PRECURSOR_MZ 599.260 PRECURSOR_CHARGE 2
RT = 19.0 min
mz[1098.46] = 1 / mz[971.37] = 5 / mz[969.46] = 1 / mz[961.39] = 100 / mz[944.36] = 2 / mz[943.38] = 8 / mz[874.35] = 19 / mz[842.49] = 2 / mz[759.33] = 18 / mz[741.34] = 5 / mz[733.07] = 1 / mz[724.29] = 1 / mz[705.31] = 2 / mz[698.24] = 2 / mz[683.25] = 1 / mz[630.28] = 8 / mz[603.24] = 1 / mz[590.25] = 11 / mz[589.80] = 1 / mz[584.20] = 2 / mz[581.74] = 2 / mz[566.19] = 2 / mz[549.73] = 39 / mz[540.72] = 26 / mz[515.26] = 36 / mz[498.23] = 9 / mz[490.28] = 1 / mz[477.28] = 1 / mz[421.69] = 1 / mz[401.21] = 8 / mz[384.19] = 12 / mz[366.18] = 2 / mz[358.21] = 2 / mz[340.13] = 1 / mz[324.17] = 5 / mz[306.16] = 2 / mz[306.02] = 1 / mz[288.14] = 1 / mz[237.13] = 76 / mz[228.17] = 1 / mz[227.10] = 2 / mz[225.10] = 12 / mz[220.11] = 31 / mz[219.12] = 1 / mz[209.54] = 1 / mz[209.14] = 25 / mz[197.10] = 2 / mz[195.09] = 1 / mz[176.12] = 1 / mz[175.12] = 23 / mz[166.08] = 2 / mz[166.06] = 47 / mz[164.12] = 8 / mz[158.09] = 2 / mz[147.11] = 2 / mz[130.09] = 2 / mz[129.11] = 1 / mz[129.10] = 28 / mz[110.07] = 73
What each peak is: 175.12 y(1); 401.21 y(3); 515.26 y(4); 630.28 y(5); 759.33 y(6); 874.35 y(7); 961.39 y(8); 549.73 y(9)²⁺; 237.13 b(2); 324.17 b(3); 158.09 y(1)-NH3; 384.19 y(3)-NH3; 498.23 y(4)-NH3; 943.38 y(8)-H2O; 944.36 y(8)-NH3; 540.72 y(9)-H2O²⁺; 219.12 b(2)-H2O; 306.16 b(3)-H2O; 209.14 a(2); 590.25 precursor-H2O²⁺; 197.10 int(HS-CO); 225.10 int(HS); 227.10 int(PE); 110.07 imm(H); 129.11 imm(R)
Rank 1: VHSDEDNPER
Estimated confidence: 99%
Close rivals: none close
Modifications: none | Formula: C47H72N16O21 | Monoisotopic mass: 1196.5058 Da | Explained intensity: 76% | Bond coverage: 8 of 9 | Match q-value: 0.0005 | Protein: LYR motif-containing protein 9 (LYRM9, A8MSI8) | Taxon: Homo sapiens

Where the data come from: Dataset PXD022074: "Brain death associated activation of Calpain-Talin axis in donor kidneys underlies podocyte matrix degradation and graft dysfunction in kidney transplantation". Sample organism: Homo sapiens. The sample: run type: fraction series; material: kidney cortex biopsy, pooled; fraction: gel slice 24. Cleavage enzyme: trypsin. Spectra from Q Exactive HF.